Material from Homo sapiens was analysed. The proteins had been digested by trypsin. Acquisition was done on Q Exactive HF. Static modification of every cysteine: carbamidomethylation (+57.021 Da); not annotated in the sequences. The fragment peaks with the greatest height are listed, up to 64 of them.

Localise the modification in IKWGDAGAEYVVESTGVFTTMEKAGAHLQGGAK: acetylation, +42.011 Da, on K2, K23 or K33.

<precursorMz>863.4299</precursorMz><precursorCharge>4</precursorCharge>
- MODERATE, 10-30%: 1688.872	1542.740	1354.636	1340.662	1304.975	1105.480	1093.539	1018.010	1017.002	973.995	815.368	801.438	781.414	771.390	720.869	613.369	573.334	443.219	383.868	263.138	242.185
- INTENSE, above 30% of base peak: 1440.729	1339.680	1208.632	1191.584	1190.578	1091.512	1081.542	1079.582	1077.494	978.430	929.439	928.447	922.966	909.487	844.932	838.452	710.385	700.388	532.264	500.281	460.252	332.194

The modified residue is K23: IKWGDAGAEYVVESTGVFTTMEK[Acetyl]AGAHLQGGAK. Ion evidence (y4+ at 332.194, y9+ at 838.452 and y10+ at 909.487) fits K23, not K33. With the modification on K23 there is a fit to y16++ at 844.932, b9+ at 928.447 and y11+ at 1079.582; with it on K2 there is not.

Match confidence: 99%
Annotated peaks: 242.185 = b2+, 263.138 = int. YV, 332.194 = y4+, 443.219 = y5-NH3+, 460.252 = y5+, 573.334 = y6+, 710.385 = y7+, 720.869 = y14++, 771.390 = y15++, 781.414 = b8-H2O+, 838.452 = y9+, 844.932 = y16++, 909.487 = y10+, 922.966 = y18++, 928.447 = b9+, 1017.002 = y20++, 1079.582 = y11+, 1081.542 = y21++, 1091.512 = b10+, 1190.578 = b11+, 1191.584 = b11+ isotope, 1208.632 = y12+, 1339.680 = y13+, 1440.729 = y14+, 1688.872 = y16+